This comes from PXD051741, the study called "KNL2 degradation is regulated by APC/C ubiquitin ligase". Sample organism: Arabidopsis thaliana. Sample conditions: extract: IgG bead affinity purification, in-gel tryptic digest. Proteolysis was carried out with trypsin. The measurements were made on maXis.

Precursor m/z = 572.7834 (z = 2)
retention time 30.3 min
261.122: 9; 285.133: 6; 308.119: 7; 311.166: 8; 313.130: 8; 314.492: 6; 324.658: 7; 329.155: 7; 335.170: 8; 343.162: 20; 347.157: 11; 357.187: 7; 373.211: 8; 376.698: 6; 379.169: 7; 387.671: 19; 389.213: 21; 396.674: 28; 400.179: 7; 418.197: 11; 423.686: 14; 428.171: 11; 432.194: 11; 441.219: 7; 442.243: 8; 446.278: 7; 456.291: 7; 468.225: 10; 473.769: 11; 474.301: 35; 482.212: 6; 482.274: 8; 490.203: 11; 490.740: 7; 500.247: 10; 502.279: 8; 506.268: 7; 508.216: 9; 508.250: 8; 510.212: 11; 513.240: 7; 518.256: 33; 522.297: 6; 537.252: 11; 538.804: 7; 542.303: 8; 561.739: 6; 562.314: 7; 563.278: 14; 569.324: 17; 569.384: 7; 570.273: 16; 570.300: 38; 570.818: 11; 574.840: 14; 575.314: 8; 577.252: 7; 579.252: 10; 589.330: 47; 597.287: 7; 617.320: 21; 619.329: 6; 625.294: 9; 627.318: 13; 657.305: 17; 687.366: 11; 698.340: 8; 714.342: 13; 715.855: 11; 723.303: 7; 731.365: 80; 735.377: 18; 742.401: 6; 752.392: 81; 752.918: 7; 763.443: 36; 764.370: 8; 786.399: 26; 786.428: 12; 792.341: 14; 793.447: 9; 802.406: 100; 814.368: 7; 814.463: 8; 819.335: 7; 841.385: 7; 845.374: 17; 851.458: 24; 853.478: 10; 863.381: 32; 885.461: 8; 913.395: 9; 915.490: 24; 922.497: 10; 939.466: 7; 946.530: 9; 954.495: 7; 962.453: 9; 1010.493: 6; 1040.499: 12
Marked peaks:
802.41 y7
731.37 y6
518.26 y4
915.49 y8
389.21 y3
617.32 y5
343.16 b3
627.32 b6
714.34 y6-17
500.25 y4-18
357.19 y6-18(2+)
Ranked matches:
#1 NDLANVEVDR (prob. 99%)
Modified residues: none | Share of listed intensity explained: 24% | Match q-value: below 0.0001 | Measured neutral mass: 1143.552 Da | Stretches of unproven order: N1-D2, V8-R10